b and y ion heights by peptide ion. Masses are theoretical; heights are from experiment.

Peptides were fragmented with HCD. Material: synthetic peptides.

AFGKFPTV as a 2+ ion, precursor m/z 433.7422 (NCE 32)
118.086 190 y1
219.113 140 b2
219.134 160 y2
276.134 20 b3
316.187 999 y3
398.224 30 y7^2
404.229 60 b4
463.255 330 y4
551.298 150 b5
591.350 30 y5
648.372 350 y6
749.398 20 b7
795.440 20 y7

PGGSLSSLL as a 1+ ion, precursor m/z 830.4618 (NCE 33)
155.081 90 b2
212.103 410 b3
245.186 90 y2
299.135 999 b4
412.219 529 b5
499.251 460 b6
586.283 330 b7
699.367 200 b8

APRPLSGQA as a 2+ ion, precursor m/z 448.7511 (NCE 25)
169.097 50 b2
218.114 110 y2
268.171 20 b5^2
275.135 60 y3
311.687 60 b6^2
325.198 330 b3
340.198 110 b7^2
362.167 60 y4
404.227 999 b8^2
413.233 160 y8^2
535.335 569 b5
572.304 160 y6
622.367 749 b6
679.389 819 b7
728.405 50 y7
807.447 280 b8
825.458 60 y8

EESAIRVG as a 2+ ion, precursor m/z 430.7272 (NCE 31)
175.108 30 y2
222.650 10 y4^2
258.169 30 y5^2
259.092 50 b2
331.209 440 y3
444.293 619 y4
515.330 380 y5
602.362 999 y6
731.405 60 y7

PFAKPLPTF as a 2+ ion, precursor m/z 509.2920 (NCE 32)
166.086 549 y1
245.128 509 b2
267.134 240 y2
271.160 90 b5^2
316.166 370 b3
327.702 60 b6^2
364.187 999 y3
376.229 110 b7^2
426.753 140 b8^2
444.261 280 b4
477.271 40 y4
541.313 130 b5
574.324 490 y5
654.397 420 b6
702.419 160 y6
773.456 579 y7
852.498 100 b8
920.524 519 y8

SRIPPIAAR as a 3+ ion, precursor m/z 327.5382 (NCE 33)
175.119 340 y1
227.642 40 b4^2
244.140 330 b2
246.156 70 y2
276.169 10 b5^2
317.193 420 y3
357.224 999 b3
430.277 150 y4
454.277 40 b4
527.330 100 y5